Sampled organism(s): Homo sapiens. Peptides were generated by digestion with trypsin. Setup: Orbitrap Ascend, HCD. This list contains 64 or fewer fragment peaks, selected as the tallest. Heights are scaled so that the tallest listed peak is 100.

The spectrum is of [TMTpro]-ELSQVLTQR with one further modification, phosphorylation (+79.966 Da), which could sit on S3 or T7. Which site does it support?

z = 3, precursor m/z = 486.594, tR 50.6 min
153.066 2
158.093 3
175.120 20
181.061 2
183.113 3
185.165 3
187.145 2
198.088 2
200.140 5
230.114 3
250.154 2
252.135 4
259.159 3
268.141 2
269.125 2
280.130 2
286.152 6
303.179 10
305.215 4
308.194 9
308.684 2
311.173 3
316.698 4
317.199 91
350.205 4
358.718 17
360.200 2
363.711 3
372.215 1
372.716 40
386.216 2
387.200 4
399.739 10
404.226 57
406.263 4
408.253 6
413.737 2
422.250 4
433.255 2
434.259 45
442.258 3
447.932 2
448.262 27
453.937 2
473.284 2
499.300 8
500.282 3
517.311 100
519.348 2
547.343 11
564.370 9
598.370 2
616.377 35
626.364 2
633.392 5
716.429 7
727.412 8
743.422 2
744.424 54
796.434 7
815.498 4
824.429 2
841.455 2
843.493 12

Ion evidence (y3 at 404.226, y4 at 517.311 and y5 at 616.377) fits S3, not T7. The modification is located at S3, i.e. [TMTpro]-ELS[Phospho]QVLTQR.

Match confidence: 99%
Assigned peaks: 175.120 y1, 303.179 y2, 404.226 y3, 517.311 y4, 259.159 y4^2, 616.377 y5, 434.259 b1, 547.343 b2, 158.093 y1-NH3, 286.152 y2-NH3, 386.216 y3-H2O, 387.200 y3-NH3, 499.300 y4-H2O, 500.282 y4-NH3, 250.154 y4-H2O^2, 598.370 y5-H2O, 727.412 y6-NH3, 843.493 b5-H3PO4, 406.263 a1, 519.348 a2, 453.937 precursor-H3PO4^3, 230.114 internal-TQ, 305.215 intact tag